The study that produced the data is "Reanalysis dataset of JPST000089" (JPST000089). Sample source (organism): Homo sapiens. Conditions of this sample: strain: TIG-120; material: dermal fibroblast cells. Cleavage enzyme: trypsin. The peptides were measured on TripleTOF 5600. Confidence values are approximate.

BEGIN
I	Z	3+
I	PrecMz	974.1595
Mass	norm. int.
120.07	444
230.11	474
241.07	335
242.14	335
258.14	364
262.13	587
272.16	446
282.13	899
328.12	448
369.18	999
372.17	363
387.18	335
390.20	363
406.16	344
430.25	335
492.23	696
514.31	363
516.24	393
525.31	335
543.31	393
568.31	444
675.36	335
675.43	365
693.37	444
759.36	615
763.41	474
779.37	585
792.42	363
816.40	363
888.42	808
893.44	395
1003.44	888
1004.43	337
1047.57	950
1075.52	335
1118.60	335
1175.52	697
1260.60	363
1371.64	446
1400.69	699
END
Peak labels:
390.20 y4
675.36 y7 +LAT
1047.57 y10 +WVS
1118.60 y11 +A
1003.44 b8
1175.52 b10 +AT
759.36 b13 2+ +LTQ
258.14 y2-H2O
693.37 y14-H2O 2+
1371.64 b12-H2O
893.44 b16-NH3 2+
Putative peptide: RMQDLDEDATLTQLATAWVSLATGGEK, weak